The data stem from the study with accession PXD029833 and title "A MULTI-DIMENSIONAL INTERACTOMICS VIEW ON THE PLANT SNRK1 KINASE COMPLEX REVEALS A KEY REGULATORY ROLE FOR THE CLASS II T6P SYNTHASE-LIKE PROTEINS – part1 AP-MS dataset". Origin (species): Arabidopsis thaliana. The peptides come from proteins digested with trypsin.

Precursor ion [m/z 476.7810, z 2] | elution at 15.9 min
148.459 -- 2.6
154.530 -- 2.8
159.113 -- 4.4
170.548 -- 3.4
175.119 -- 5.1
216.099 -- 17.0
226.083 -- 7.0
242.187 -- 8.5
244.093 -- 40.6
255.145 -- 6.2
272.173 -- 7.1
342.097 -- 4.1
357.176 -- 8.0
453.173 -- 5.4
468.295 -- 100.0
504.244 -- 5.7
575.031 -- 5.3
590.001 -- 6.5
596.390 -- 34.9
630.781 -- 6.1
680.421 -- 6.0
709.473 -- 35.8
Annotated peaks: [(175.119, "y1"), (272.173, "y2"), (468.295, "y4"), (596.390, "y5"), (709.473, "y6"), (244.093, "b2"), (357.176, "b3"), (255.145, "y2-NH3"), (226.083, "b2-H2O"), (216.099, "a2"), (242.187, "internal LK")]
Proposed peptide: NELKPVPR
Reliability: 0.99
Molecular formula: C42H73N13O12
Theoretical neutral mass: 951.5502 Da
Error: -2.9 ppm
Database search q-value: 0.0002
Neutral mass: 951.547 Da
Order not shown by the fragments: N1-E2, P5-V6